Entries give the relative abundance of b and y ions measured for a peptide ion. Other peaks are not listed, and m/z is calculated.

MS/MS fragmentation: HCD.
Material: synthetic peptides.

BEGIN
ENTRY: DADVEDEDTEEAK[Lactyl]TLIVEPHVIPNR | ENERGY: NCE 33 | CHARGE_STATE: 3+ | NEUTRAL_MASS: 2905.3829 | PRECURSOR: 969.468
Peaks
302.098 [100] "b3" | 832.479 [66] "y7" | 1060.590 [49] "y9" |
386.215 [46] "y3" | 1173.674 [32] "y10" | 961.521 [31] "y8" |
187.071 [31] "b2" | 1387.806 [29] "y12" | 499.299 [27] "y4" |
1286.758 [22] "y11" | 401.167 [12] "b4" | 598.367 [12] "y5" |
416.743 [9] "y7++" | 1587.922 [9] "y13" | 1658.959 [8] "y14" |
175.119 [7] "y1" | 530.209 [7] "b5" | 530.799 [7] "y9++" |
587.341 [6] "y10++" | 368.217 [6] "y6++" | 735.426 [5] "y6" |
1189.098 [4] "y20++" | 1067.063 [3] "y18++" | 829.983 [3] "y14++" |
1009.549 [3] "y17++" | 794.464 [3] "y13++" | 643.883 [3] "y11++" |
694.406 [2] "y12++" | 774.279 [2] "b7" | 645.236 [2] "b6"
END

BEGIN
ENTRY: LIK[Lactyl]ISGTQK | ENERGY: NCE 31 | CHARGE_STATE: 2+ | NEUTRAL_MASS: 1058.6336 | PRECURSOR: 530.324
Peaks
833.473 [100] "y7" | 633.357 [63] "y6" | 520.273 [54] "y5" |
147.113 [32] "y1" | 427.292 [30] "b3" | 417.240 [28] "y7++" |
314.207 [25] "b5++" | 473.782 [24] "y8++" | 227.175 [22] "b2" |
433.241 [14] "y4" | 275.171 [11] "y2" | 946.557 [8] "y8" |
376.219 [4] "y3" | 540.376 [2] "b4"
END

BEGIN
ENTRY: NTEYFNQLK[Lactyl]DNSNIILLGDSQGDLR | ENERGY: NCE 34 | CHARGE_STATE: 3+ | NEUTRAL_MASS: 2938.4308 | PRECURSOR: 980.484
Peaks
847.390 [100] "y8" | 288.203 [69] "y2" | 960.474 [69] "y9" |
675.342 [49] "y6" | 1073.559 [43] "y10" | 175.119 [39] "y1" |
216.098 [37] "b2" | 1186.643 [32] "y11" | 345.140 [19] "b3" |
508.204 [14] "b4" | 790.369 [13] "y7" | 1075.542 [10] "b18++" |
655.272 [8] "b5"
END

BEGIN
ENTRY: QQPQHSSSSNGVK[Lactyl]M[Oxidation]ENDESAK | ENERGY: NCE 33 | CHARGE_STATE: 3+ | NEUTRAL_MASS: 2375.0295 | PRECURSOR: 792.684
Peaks
939.372 [100] "y8" | 792.337 [86] "y7" | 792.346 [86] "y14++" |
1139.489 [83] "y9" | 305.182 [43] "y3" | 257.124 [28] "b2" |
147.113 [27] "y1"
END

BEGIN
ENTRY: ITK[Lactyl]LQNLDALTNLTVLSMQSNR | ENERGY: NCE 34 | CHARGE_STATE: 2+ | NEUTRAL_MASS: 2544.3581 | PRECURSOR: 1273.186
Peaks
1363.700 [100] "y12" | 835.409 [82] "y7" | 722.325 [80] "y6" |
1662.848 [77] "y15" | 1035.525 [66] "y9" | 415.255 [54] "b3" |
1547.821 [52] "y14" | 1262.652 [50] "y11" | 1476.784 [47] "y13" |
934.477 [42] "y8" | 1148.609 [30] "y10" | 1889.975 [27] "y17" |
504.252 [23] "y4" | 1775.932 [22] "y16" | 635.293 [22] "y5" |
376.194 [20] "y3" | 528.339 [20] "b4" | 175.119 [19] "y1" |
883.525 [14] "b7" | 770.441 [14] "b6" | 1069.589 [11] "b9" |
289.162 [10] "y2" | 656.398 [6] "b5" | 1182.673 [5] "b10" |
998.552 [4] "b8" | 215.139 [3] "b2" | 1216.644 [3] "y21++"
END

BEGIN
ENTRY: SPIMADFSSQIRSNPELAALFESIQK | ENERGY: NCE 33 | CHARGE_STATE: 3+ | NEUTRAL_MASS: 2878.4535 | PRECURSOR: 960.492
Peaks
1345.736 [100] "y12" | 1006.557 [80] "y9" | 935.520 [77] "y8" |
751.398 [63] "y6" | 147.113 [60] "y1" | 298.176 [57] "b3" |
864.483 [51] "y7" | 475.287 [41] "y4" | 185.092 [30] "b2" |
604.330 [29] "y5" | 1631.785 [28] "b15" | 275.171 [20] "y2" |
1546.811 [17] "y14" | 1138.573 [17] "b21++" | 1059.563 [16] "y19++" |
908.502 [14] "y16++" | 388.255 [10] "y3"
END